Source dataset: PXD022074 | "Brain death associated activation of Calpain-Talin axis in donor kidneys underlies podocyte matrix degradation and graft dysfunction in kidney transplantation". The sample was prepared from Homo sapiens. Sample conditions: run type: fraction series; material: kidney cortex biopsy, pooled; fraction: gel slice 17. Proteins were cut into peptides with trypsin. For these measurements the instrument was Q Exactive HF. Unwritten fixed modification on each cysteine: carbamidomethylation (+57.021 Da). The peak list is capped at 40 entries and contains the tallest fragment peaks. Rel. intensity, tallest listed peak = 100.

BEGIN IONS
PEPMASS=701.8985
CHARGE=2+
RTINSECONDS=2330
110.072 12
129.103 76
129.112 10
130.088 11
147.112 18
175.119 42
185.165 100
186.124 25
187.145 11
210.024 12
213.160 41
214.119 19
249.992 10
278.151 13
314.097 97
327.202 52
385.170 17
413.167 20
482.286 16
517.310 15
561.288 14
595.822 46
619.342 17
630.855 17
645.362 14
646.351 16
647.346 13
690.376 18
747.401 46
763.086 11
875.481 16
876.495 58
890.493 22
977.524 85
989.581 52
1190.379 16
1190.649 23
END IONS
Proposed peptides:
1. IVNVSSLAHHLGR 99%
Chemical formula: C61H103N21O17 | Calculated monoisotopic mass: 1401.7841 Da | Explained intensity: 49% | Bond coverage: 9 of 12 | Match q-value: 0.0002 | From protein: Retinol dehydrogenase 11 (RDH11, Q8TC12) | Position in protein: 172-184 | Residues the ladder does not order: S6-L7, H10-G12
Peak labels: 110.072 = imm H, 129.112 = imm R, 175.119 = y1, 185.165 = a2, 186.124 = int VN-CO, 213.160 = b2, 214.119 = int VN, 327.202 = b3, 482.286 = y4, 595.822 = y11++, 619.342 = y5, 645.362 = y12++, 690.376 = y6, 890.493 = y8, 977.524 = y9, 1190.649 = y11